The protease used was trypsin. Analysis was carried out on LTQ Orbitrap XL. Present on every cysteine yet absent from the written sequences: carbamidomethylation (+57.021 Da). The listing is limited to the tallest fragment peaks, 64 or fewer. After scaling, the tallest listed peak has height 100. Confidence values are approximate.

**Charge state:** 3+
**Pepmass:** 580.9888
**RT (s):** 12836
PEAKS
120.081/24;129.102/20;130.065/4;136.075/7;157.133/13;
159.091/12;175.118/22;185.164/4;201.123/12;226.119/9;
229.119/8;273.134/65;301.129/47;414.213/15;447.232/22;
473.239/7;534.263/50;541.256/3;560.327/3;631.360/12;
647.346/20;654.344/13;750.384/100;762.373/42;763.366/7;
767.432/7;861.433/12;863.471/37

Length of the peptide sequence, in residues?
It contains 16 residues.

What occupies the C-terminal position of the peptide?
Arginine, written R.

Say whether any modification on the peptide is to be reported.
No, nothing to report.

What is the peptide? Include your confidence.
{"LDSPQLILVDLSSANR": 0.99}

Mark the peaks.
- 175.118: y1
- 201.123: a2
- 226.119: int PQ
- 229.119: b2
- 447.232: y4
- 534.263: y5
- 541.256: b5
- 647.346: y6
- 654.344: b6
- 762.373: y7
- 767.432: b7
- 861.433: y8
- 863.471: b8-NH3

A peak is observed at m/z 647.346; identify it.
m/z 647.346, ion y6, the last 6 residues (LSSANR), charge 1+.

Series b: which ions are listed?
b2, b5, b6 and b7.

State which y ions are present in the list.
y1, y4, y5, y6, y7 and y8.